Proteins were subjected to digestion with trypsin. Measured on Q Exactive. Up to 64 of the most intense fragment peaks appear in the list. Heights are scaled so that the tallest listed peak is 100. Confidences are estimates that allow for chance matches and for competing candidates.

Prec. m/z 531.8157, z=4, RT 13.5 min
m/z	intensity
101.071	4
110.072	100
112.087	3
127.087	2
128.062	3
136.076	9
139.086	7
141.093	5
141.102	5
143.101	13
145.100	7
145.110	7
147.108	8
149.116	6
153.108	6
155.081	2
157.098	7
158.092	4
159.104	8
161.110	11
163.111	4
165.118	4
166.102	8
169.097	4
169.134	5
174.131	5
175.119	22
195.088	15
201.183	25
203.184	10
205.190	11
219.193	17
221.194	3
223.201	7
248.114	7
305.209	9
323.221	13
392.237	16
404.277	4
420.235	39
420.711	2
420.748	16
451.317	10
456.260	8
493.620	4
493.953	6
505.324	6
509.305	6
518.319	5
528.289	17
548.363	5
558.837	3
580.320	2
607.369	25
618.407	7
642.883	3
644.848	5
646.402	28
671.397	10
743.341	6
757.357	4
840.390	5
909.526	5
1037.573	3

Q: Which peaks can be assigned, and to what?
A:
y1 +R	175.119
y5	528.289
y7++ +GK[iTRAQ8plex]	509.305
y8++ +V	558.837
y9++ +P	607.369
y10++ +A	642.883
y11++ +G	671.397
y12+++ +H	493.620
b1 +[iTRAQ8plex]-D	420.235
b3 +LI	646.402
b4++ +H	392.237
b5++ +G	420.748
b6++ +A	456.260
y1-NH3	158.092
a2	505.324
a3	618.407
int. AP-CO	141.102
int. VG	157.098
int. AP	169.097
int. HG	195.088
immonium H	110.072
immonium R-NH3	112.087
y12+++ iso1	493.953

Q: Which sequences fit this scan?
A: [iTRAQ8plex]-DLIHGAPVGK[iTRAQ8plex]PAANR 0.99

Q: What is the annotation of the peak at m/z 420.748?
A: It is b5++ at m/z 420.748: the first 5 residues (DLIHG), charge 2+.

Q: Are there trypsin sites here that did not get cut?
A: Missed sites: 0.